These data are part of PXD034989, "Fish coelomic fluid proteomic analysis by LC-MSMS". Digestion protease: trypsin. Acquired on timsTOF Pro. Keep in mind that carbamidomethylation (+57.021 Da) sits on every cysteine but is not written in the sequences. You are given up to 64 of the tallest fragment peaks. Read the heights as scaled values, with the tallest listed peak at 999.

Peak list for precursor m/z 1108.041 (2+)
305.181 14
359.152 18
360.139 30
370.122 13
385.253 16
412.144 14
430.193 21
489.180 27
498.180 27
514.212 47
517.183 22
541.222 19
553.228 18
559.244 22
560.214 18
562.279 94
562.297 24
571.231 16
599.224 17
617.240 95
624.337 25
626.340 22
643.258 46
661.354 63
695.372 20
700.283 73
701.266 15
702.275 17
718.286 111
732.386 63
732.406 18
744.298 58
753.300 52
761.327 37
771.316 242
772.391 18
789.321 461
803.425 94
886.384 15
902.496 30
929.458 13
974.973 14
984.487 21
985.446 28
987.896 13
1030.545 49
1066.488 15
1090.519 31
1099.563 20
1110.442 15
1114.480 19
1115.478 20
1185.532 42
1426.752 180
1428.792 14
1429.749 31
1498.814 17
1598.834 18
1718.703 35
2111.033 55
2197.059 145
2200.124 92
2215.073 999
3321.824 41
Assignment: TEEEQTAPVEAQVAAVQEGTK, 99%
Molecular formula: C92H151N25O38
Matched intensity: 73%
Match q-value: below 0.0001
Measured neutral mass: 2214.067 Da
Stretches of unproven order: T1-E3, Q17-E18, G19-K21
Peak identities:
305.181 14 y3
359.152 18 internal EQT
360.139 30 b3
370.122 13 n/a
385.253 16 n/a
412.144 14 n/a
430.193 21 internal EQTA
489.180 27 b4
498.180 27 n/a
514.212 47 n/a
517.183 22 n/a
541.222 19 n/a
553.228 18 n/a
559.244 22 n/a
560.214 18 n/a
562.279 94 y5
562.297 24 n/a
571.231 16 n/a
599.224 17 b5-H2O
617.240 95 b5
624.337 25 internal PVEAQV
626.340 22 n/a
643.258 46 n/a
661.354 63 y6
695.372 20 n/a
700.283 73 b6-H2O
701.266 15 b6-NH3
702.275 17 n/a
718.286 111 b6
732.386 63 y7
732.406 18 n/a
744.298 58 n/a
753.300 52 n/a
761.327 37 a7
771.316 242 b7-H2O
772.391 18 n/a
789.321 461 b7
803.425 94 y8
886.384 15 b8
902.496 30 y9
929.458 13 n/a
974.973 14 n/a
984.487 21 y19-NH3++
985.446 28 b9
987.896 13 n/a
1030.545 49 y10
1066.488 15 n/a
1090.519 31 n/a
1099.563 20 n/a
1110.442 15 n/a
1114.480 19 b10
1115.478 20 b10 isotope
1185.532 42 b11
1426.752 180 y14
1428.792 14 n/a
1429.749 31 n/a
1498.814 17 n/a
1598.834 18 y16
1718.703 35 n/a
2111.033 55 n/a
2197.059 145 n/a
2200.124 92 n/a
2215.073 999 prec
3321.824 41 n/a